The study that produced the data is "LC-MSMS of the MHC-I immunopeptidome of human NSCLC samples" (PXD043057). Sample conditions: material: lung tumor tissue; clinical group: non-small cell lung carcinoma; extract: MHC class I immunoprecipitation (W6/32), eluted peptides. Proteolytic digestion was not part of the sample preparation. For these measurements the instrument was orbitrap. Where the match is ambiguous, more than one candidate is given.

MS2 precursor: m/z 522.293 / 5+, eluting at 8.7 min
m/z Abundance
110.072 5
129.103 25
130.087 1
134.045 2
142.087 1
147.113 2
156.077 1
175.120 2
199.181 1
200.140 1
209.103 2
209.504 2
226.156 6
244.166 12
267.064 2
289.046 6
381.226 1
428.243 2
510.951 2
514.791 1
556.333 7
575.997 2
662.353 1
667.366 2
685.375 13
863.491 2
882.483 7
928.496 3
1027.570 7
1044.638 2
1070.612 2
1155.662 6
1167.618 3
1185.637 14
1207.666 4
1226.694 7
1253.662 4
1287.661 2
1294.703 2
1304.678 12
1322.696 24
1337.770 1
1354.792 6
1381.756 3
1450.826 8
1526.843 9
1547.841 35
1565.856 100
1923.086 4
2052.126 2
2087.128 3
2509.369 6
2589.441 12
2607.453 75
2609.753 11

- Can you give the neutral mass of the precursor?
  Result 2606.429 Da; calc: (m/z − 1.00728) × 5.

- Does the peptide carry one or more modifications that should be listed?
  No, none.

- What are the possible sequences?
  1. PKRKAEGDAKGDKAKVKDEPQRR: 99%

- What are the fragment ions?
  175.120 y(1); 226.156 b(2); 556.333 y(4); 575.997 y(15)^3; 667.366 y(5)-H2O; 685.375 y(5); 863.491 y(15)^2; 882.483 b(8); 928.496 y(7); 1027.570 y(8); 1155.662 y(9); 1226.694 y(10); 1253.662 b(12); 1337.770 y(11)-NH3; 1354.792 y(11); 1381.756 b(13); 1526.843 y(13); 1923.086 b(18); 2052.126 b(19); 2607.453 p

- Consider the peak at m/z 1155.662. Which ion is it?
  The ion observed at m/z 1155.662 is y(9). It represents the last 9 residues (KVKDEPQRR), charge 1+.